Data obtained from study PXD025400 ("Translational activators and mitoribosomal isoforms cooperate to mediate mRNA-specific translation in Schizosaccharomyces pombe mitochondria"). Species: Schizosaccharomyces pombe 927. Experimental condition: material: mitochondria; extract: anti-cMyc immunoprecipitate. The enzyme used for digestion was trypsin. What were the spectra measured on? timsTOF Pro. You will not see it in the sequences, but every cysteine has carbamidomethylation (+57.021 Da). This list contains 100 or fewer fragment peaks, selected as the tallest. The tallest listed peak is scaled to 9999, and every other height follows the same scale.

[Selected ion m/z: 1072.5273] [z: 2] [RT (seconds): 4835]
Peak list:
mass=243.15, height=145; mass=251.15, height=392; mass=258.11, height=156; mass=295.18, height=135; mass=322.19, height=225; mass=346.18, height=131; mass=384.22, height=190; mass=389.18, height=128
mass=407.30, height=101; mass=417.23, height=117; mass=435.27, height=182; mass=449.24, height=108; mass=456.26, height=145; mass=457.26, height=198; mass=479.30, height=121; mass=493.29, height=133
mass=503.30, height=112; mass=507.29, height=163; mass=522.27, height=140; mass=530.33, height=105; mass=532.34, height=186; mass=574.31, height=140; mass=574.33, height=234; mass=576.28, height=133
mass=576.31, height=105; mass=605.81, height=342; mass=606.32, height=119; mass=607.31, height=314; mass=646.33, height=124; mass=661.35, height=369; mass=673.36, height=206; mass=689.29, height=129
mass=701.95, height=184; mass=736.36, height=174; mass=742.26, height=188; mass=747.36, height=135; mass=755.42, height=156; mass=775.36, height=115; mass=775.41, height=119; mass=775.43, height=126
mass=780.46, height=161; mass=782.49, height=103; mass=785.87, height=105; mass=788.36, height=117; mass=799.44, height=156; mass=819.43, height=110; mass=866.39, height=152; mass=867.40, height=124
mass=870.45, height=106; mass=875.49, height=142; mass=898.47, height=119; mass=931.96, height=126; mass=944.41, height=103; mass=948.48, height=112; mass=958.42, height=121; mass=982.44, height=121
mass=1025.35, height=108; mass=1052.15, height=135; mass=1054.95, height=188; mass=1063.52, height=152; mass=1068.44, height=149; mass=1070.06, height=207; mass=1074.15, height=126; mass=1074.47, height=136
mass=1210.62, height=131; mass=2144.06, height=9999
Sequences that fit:
- HIALGDEMDSSTLISLANEK (90%)
Modifications: none; Theoretical neutral mass: 2143.0467 Da; Precursor mass error: -3.1 ppm; Bond coverage: 8 of 19; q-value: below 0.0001; Source protein: Probable NADH-ubiquinone oxidoreductase C3A11.07, mitochondrial (SPAC3A11.07, O14121); Organism: Schizosaccharomyces pombe; Precursor neutral mass: 2143.040 Da; Stretches of unproven order: H1-I2, A3-L4, G5-D6, S10-I14, L16-K20
Labelled peaks: y5 at 574.31, y6 at 661.35, b2 at 251.15, b4 at 435.27, b6 at 607.31, b7 at 736.36, b8 at 867.40, b9 at 982.44, b15++ at 785.87, parent-H2O++ at 1063.52